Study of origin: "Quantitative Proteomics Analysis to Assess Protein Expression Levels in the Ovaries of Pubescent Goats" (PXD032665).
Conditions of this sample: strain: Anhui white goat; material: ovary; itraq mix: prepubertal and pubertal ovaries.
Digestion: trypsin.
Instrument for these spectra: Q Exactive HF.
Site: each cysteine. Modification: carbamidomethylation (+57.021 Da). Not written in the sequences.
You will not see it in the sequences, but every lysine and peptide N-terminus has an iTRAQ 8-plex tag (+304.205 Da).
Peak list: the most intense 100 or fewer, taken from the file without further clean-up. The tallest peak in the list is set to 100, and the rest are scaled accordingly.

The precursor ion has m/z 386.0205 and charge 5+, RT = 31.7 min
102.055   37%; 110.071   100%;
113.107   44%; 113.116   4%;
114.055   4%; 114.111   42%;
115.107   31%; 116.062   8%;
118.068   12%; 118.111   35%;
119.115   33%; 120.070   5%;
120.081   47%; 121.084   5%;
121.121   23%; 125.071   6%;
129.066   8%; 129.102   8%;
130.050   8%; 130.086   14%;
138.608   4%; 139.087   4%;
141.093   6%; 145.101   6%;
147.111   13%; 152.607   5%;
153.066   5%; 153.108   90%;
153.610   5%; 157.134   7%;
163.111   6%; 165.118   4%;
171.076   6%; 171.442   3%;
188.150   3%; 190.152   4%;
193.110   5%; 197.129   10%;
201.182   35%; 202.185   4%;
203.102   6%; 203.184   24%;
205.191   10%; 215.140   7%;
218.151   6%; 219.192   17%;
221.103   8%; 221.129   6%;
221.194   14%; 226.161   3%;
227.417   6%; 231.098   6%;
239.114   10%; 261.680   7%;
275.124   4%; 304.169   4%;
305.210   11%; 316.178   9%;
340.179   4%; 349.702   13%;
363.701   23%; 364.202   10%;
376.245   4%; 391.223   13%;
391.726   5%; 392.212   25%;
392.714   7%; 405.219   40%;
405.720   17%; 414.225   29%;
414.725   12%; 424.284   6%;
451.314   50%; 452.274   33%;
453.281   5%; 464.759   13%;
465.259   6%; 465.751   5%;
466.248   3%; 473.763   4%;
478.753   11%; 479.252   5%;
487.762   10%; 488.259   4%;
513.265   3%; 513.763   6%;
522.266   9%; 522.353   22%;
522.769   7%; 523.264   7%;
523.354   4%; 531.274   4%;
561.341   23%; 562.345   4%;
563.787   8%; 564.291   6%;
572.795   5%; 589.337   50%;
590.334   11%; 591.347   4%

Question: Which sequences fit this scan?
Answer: FHHTFSTEIAK - confident

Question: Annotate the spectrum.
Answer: imm. E = 102.055, imm. H = 110.071, reporter ion = 113.107, reporter ion = 113.116, reporter ion = 114.111, reporter ion = 115.107, reporter ion = 118.111, reporter ion = 119.115, reporter ion = 121.121, internal TE-CO = 203.102, internal HT-H2O = 221.103, y1++ = 226.161, internal TE = 231.098, internal HT = 239.114, y2++ = 261.680, internal HH = 275.124, whole tag = 305.210, b3++ = 363.701, b3++ isotope = 364.202, b4-H2O++ = 405.219, b4-H2O++ isotope = 405.720, b4++ = 414.225, b4++ isotope = 414.725, a1 = 424.284, y1 = 451.314, b1 = 452.274, b1 isotope = 453.281, b5-H2O++ = 478.753, b5-H2O++ isotope = 479.252, b5++ = 487.762, b5++ isotope = 488.259, b6-H2O++ = 522.266, y2 = 522.353, b6-H2O++ isotope = 522.769, y2 isotope = 523.354, b6++ = 531.274, a2 = 561.341, a2 isotope = 562.345, b7-H2O++ = 572.795, b2 = 589.337

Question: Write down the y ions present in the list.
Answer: y1 and y2.

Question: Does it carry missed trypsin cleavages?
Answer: Missed sites: 0.

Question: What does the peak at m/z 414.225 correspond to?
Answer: m/z 414.225 corresponds to b4++, i.e. the first 4 residues (FHHT), charge 2+.